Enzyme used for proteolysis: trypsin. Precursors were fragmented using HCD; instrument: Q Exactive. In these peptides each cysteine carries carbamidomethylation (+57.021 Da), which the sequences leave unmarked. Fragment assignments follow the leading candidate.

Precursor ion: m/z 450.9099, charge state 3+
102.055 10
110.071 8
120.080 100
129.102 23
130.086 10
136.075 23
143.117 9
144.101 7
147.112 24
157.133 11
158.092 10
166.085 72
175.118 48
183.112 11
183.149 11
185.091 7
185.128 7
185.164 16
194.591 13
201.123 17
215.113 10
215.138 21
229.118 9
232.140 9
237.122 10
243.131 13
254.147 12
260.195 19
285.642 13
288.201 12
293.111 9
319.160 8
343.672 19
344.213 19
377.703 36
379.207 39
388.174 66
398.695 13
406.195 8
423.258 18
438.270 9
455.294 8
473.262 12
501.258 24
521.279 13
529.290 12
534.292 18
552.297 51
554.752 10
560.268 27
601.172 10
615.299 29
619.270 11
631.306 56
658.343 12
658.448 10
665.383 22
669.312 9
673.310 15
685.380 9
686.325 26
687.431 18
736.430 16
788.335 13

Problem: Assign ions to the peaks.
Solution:
147.112 → y1+
260.195 → y2+
423.258 → y3+
552.297 → y4+
665.383 → y5+
388.174 → b3+
194.591 → b3++
501.258 → b4+
615.299 → b5+
343.672 → b6++
129.102 → y1-H2O+
130.086 → y1-NH3+
534.292 → y4-H2O+
669.312 → b6-NH3+
473.262 → a4+
406.195 → int. IEY
102.055 → immonium E
136.075 → immonium Y

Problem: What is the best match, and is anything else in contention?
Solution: RACLNAIEYLK - almost certain

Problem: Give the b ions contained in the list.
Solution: b3, b4, b5 and b6.

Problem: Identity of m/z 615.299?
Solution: The ion at m/z 615.299 is b5+, corresponding to the first 5 residues (RACLN), charge 1+.